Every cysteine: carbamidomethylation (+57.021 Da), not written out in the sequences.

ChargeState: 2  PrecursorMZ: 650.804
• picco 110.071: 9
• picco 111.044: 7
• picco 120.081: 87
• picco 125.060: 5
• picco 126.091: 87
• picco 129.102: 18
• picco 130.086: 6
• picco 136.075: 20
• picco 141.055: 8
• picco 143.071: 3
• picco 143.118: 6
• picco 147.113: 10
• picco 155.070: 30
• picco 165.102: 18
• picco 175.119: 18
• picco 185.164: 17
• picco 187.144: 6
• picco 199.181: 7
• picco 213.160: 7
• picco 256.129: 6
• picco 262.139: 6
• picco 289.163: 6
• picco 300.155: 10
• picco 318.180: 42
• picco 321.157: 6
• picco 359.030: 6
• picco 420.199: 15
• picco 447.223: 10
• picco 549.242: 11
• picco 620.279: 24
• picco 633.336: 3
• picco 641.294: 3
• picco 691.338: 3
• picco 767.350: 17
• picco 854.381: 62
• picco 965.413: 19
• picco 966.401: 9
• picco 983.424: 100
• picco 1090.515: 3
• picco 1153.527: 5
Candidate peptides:
#1 [Acetyl]-FKESFAEMNR: 0.85
#2 FK[Acetyl]ESFAEMNR: 0.10
Backbone bonds with an ion: 8 of 9
Source protein: Cytochrome c oxidase subunit 4 isoform 1, mitochondrial (COX4I1, P13073)
Location: 86-95
Species: Homo sapiens
Measured neutral mass: 1299.593 Da
Order not shown by the fragments: F1-K2
Explained peaks for the first candidate: {"y1 +R": 175.119, "y2 +N": 289.163, "y3 +M": 420.199, "y4 +E": 549.242, "y5 +A": 620.279, "y6 +F": 767.350, "y7 +S": 854.381, "y8 +E": 983.424, "b2 +[Acetyl]-FK": 318.180, "b3 +E": 447.223, "y8-H2O": 965.413, "y8-NH3": 966.401, "Imm-F": 120.081}

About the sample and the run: Origin (species): Homo sapiens. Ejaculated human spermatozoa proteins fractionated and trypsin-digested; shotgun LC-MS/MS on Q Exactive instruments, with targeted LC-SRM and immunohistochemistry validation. Digestion protease: trypsin. Tandem mass spectra were obtained by HCD.